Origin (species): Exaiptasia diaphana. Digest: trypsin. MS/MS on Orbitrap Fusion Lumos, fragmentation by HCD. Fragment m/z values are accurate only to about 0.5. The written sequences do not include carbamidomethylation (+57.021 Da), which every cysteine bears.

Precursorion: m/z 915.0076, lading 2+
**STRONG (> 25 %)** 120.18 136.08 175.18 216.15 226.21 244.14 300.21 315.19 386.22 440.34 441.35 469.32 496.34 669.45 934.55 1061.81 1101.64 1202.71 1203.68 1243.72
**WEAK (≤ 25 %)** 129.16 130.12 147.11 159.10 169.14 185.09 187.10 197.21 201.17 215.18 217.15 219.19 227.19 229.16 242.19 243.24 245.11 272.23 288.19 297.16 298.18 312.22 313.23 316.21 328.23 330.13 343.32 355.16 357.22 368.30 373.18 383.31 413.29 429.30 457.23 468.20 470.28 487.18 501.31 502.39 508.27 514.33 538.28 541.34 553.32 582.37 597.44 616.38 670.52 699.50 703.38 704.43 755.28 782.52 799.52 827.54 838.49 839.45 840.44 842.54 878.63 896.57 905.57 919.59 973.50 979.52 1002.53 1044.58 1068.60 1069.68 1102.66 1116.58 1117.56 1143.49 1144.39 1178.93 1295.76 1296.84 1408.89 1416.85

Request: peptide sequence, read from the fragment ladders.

From precursor m/z 915.0076 and charge 2+, the neutral mass comes to 1828.001 Da.

We read the y series from the C-terminus, starting from water plus a proton (19.018):
y1 147.11: +128.09 = K/Q
y3 343.32: +196.21 = maybe P + V; order not shown
y4 440.34: +97.02 = P
y5 541.34: +101.00 = T
y? 842.54: +301.20 = maybe D + W; order not shown
y? 973.50: +130.96 = M
y? 1044.58: +71.08 = A
y? 1101.64: +57.06 = G
y? 1202.71: +101.07 = T
y? 1416.85: +214.14 = maybe D + V, or L/I + T; order not shown
Difference between MH+ and the last y ion: 412.16 = a gap, left open

Here is the b series, read from the N-terminus and starting from a proton (1.007):
b? 187.10: +186.09 = maybe W, or A + D, or E + G, or S + V; order not shown
b? 300.21: +113.11 = L/I
b? 413.29: +113.08 = L/I
b? 514.33: +101.04 = T

The complement of y 1202.71 lies 112.98 from b 514.33: L/I

Reading, N- to C-terminus: <186.09>LLTLTGAM<301.20>TP<196.21>(K/Q) (unresolved stretches are given as masses). L stands for leucine or isoleucine, which have the same mass.

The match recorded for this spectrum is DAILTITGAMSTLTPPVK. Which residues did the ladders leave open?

The gap of 186.09 is DA, calculated 186.064.
The gap of 301.20 is STL, calculated 301.164.
The gap of 196.21 is PV, calculated 196.121.
Whole peptide: calculated 1828.002 Da, measured 1828.001.

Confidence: 0.95
Assignments: 440.34 -> y4, 300.21 -> b3, 1202.71 -> y12, 496.34 -> b5-H2O, 1101.64 -> y11, 1203.68 -> y12 13C, 441.35 -> y4 13C, 129.16 -> y1-H2O, 187.10 -> b2, 838.49 -> b9-H2O, 842.54 -> y8, 973.50 -> y9, 541.34 -> y5, 159.10 -> a2, 413.29 -> b4, 1044.58 -> y10, 147.11 -> y1, 1416.85 -> y14, 343.32 -> y3, 169.14 -> b2-H2O, 839.45 -> b9-H2O 13C, 1102.66 -> y11 13C, 514.33 -> b5, 229.16 -> y2-NH3, 272.23 -> a3